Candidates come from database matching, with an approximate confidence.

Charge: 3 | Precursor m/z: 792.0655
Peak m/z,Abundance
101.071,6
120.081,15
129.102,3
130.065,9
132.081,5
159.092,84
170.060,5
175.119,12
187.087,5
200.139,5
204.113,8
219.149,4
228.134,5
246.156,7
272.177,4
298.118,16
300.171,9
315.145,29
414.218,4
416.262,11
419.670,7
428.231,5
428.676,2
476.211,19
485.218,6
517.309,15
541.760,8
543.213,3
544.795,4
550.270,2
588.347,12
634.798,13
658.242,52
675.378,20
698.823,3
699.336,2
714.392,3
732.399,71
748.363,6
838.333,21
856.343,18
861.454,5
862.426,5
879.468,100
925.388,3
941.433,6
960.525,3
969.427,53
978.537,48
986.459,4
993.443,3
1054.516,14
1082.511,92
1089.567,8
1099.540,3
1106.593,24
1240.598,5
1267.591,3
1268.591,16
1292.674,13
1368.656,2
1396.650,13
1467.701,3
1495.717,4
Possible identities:
1) [Formyl]-NRDEDPTLLWQVFGSATGLAR: tentative
Fragment ions: 879.468: y9+, 1082.511: b9+, 159.092: imm(W), 732.399: y8+, 969.427: b8+, 658.242: b5+, 978.537: y10+, 315.145: int WQ, 1106.593: y11+, 838.333: b7-H2O+, 675.378: y7+, 476.211: b8-H2O++, 856.343: b7+, 1268.591: b10+, 517.309: y5+, 120.081: imm(F), 1054.516: a9+, 634.798: b10++, 1396.650: b11+, 1292.674: y12+, 588.347: y6+, 175.119: y1+, 416.262: y4+, 300.171: int LW, 541.760: b9++, 1089.567: y11-NH3+, 246.156: y2+, 419.670: b7-H2O++, 485.218: b8++, 748.363: b12++, 101.071: imm(Q), 941.433: a8+, 428.231: int LWQ, 228.134: int QV, 1240.598: a10+, 200.139: int QV-CO, 861.454: y9-H2O+, 1495.717: b12+, 544.795: y11-H2O++, 272.177: int LW-CO, 543.213: b4+, 714.392: y8-H2O+, 698.823: b11++, 960.525: y10-H2O+, 1368.656: a11+, 428.676: b7++

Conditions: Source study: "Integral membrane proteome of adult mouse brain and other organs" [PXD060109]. Organism of origin: Mus musculus. The sample: genotype: wild type; material: skeletal muscle; extract: integral membrane fraction (carbonate-extracted); time: adult. The digesting enzyme was trypsin.